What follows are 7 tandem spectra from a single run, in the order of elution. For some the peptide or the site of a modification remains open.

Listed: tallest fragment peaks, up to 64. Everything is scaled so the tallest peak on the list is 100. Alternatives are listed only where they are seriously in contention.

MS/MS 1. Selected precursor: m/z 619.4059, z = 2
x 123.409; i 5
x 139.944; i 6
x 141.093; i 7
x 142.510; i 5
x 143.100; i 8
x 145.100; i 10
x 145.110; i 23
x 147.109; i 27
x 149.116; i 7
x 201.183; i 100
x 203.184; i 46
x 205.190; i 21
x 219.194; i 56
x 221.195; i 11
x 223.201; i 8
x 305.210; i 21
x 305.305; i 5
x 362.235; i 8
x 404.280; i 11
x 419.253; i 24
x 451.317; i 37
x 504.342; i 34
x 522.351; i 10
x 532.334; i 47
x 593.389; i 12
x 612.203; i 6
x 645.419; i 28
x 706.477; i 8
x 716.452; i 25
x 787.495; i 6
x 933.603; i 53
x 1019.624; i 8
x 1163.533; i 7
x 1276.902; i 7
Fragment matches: y1 +K[+304.2054] = 451.317, y2 +A = 522.351, y3 +A = 593.389, y4 +I = 706.477, b1 +[+304.2054]-G = 362.235, b2 +G = 419.253, b3 +I = 532.334, b4 +I = 645.419, b5 +A = 716.452, b6 +A = 787.495, a3 = 504.342, intact tag = 305.210
Possible sequences:
1. [+304.2054]-GGIIAAK[+304.2054] [fairly high, 85%]
2. anything else [very low, 15%]
Share of listed intensity explained: 37%; Backbone bonds with an ion: 6 of 6

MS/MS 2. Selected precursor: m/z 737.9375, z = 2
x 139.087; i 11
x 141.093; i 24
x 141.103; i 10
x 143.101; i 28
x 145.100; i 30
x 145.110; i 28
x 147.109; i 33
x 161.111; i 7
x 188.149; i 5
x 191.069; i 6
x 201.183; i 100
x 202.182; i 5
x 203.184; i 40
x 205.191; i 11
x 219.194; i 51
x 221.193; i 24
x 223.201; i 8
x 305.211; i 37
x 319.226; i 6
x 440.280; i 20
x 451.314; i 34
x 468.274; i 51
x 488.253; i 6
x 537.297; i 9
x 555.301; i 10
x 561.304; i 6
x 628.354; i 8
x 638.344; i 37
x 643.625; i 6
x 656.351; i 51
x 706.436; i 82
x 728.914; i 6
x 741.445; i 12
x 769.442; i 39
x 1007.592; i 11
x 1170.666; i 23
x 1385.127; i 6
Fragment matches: y1 +K[+304.2054] = 451.314, y4 +PSA = 706.436, y7 +STI = 1007.592, b1 +[+304.2054]-Y = 468.274, b2 +S = 555.301, b3 +T = 656.351, b4 +I = 769.442, b2-H2O = 537.297, b3-H2O = 638.344, a1 = 440.280, a3 = 628.354, intact tag = 305.211
Possible sequences:
1. [+304.2054]-YSTIPSAK[+304.2054] [medium, 70%]
2. anything else [very low, 30%]

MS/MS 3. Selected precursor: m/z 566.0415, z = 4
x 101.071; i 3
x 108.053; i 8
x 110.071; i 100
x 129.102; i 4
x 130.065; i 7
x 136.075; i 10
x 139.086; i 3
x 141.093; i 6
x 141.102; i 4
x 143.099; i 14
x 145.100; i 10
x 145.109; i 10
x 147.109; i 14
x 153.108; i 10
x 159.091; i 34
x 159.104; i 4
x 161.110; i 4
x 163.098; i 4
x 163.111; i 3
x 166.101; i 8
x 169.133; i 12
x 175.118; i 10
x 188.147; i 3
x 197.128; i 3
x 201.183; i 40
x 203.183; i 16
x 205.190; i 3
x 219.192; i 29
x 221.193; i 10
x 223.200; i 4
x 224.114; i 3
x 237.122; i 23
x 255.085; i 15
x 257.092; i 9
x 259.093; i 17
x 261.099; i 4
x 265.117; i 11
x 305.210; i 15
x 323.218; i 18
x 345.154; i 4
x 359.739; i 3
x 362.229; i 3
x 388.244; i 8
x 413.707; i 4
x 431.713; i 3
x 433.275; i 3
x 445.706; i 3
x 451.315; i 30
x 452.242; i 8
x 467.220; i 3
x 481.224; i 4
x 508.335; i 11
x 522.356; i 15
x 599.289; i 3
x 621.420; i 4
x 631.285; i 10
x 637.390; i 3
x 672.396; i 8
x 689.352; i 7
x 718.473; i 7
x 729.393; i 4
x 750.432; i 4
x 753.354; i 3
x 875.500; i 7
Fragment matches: y1 +K[+304.2054] = 451.315, y2 +G = 508.335, y4 +NQ = 750.432, b1 +[+304.2054]-M[+15.9949] = 452.242, b3 +WD = 753.354, b4 2+ +H = 445.706, b5 2+ +A = 481.224, b7 2+ +WN = 631.285, b3-CH4SO = 689.352, Imm-Q = 101.071, Imm-H = 110.071, Imm-W = 159.091, intact tag = 305.210
Possible sequences:
1. [+304.2054]-M[+15.9949]WDHAWNHINQGK[+304.2054] [fairly high, 85%]
2. anything else [very low, 15%]
Share of listed intensity explained: 35%; Backbone bonds with an ion: 8 of 12; Protein: Uncharacterized protein (PCOR1329_LOCUS11393, A0ABN9QIN9)

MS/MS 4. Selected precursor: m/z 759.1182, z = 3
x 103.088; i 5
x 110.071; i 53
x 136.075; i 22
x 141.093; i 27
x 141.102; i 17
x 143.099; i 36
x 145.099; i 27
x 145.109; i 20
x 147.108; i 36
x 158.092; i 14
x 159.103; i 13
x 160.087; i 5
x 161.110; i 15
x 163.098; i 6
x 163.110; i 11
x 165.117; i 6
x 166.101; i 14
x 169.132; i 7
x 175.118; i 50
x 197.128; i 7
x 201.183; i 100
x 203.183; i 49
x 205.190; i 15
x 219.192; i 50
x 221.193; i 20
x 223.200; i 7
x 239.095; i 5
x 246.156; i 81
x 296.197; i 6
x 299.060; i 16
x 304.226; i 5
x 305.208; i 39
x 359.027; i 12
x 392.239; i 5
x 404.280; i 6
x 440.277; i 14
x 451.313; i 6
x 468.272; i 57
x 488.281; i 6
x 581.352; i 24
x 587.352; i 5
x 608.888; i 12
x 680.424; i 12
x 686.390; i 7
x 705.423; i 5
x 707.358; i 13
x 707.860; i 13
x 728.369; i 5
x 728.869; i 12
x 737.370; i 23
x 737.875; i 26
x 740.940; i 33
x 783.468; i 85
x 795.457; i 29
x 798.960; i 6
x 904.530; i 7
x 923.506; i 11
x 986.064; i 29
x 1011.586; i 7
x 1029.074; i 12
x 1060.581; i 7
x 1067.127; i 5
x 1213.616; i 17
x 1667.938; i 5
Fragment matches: no assignments
Possible sequences: no peptide assigned

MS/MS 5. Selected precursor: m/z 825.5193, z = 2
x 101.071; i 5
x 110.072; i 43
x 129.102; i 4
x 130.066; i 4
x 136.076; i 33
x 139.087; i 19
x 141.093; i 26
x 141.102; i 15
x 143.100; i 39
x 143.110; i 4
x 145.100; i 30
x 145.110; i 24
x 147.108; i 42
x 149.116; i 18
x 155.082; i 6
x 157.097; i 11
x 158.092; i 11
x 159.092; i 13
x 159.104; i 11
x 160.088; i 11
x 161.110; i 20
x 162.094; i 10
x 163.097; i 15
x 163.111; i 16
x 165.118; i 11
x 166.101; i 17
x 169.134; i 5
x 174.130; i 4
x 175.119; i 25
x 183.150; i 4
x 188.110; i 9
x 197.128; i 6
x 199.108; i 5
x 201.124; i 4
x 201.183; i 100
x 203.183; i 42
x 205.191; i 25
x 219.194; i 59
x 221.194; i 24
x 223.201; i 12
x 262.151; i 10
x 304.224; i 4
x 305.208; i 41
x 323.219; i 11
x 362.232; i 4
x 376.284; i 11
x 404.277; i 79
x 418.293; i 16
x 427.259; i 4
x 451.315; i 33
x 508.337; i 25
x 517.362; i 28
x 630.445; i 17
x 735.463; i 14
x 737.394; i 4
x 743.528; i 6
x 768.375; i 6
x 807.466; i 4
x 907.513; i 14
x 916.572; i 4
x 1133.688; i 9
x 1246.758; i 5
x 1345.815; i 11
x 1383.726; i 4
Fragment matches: y1 +K[+304.2054] = 451.315, y2 +G = 508.337, y5 +GAV = 735.463, y7 +GD = 907.513, y10 +ILL = 1246.758, b1 +[+304.2054]-V = 404.277, b2 +I = 517.362, b3 +L = 630.445, b4 +L = 743.528, a1 = 376.284, intact tag = 305.208
Possible sequences:
1. [+304.2054]-VILLGDGAVGK[+304.2054] [fairly high, 85%]
2. anything else [very low, 15%]
Share of listed intensity explained: 24%; Backbone bonds with an ion: 7 of 10; Protein: Ras-related protein Rab-28 (PCOR1329_LOCUS17484, A0ABN9RB30)

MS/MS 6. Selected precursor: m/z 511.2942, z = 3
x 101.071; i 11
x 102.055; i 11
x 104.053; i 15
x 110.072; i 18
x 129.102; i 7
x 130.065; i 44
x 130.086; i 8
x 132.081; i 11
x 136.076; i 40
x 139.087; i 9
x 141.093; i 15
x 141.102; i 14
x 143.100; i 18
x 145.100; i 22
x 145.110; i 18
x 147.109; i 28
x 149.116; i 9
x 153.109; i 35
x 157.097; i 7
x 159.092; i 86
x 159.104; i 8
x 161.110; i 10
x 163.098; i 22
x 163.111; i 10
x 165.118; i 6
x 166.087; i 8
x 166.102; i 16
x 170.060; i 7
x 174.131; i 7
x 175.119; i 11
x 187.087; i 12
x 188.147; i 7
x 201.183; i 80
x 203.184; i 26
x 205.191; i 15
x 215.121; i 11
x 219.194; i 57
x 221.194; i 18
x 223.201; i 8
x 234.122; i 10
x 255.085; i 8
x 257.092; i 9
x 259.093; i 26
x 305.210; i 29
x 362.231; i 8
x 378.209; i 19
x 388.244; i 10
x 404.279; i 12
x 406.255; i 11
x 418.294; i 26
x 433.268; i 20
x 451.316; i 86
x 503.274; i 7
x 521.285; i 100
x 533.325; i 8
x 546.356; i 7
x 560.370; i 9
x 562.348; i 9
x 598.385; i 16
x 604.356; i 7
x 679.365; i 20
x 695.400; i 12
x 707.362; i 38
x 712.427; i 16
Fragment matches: y1 +K[+304.2054] = 451.316, y2 +F = 598.385, y3 +N = 712.427, b1 +[+304.2054]-T = 406.255, b2 +D = 521.285, b3 +W = 707.362, y3-NH3 = 695.400, b2-H2O = 503.274, a3 = 679.365, Imm-W = 159.092, intact tag = 305.210
Possible sequences:
1. [+304.2054]-TDWINFK[+304.2054] [fairly high, 85%]
2. anything else [very low, 15%]
Share of listed intensity explained: 33%; Backbone bonds with an ion: 6 of 6; Protein: Uncharacterized protein (PCOR1329_LOCUS76995, A0ABN9XMY8)

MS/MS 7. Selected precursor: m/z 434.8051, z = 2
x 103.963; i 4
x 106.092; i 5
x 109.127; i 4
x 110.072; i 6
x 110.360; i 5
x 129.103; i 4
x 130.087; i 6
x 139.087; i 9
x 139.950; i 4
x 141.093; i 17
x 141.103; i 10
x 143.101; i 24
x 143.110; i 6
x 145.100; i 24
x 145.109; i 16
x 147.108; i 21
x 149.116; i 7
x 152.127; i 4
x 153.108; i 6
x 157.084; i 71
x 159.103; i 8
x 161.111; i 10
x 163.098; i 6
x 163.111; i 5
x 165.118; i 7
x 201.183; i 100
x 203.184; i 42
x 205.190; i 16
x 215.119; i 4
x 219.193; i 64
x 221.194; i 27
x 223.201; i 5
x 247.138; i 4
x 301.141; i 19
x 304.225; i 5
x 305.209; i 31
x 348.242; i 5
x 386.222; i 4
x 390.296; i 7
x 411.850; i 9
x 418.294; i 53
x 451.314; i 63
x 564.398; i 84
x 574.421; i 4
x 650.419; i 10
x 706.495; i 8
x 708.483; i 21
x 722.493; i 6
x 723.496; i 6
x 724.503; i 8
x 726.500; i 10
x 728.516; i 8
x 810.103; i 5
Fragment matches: no assignments
Possible sequences: none found

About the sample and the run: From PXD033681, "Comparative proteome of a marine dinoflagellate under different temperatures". The specimen is from Prorocentrum donghaiense. Proteolysis was carried out with trypsin. Fragment spectra were generated by HCD and measured on Q Exactive.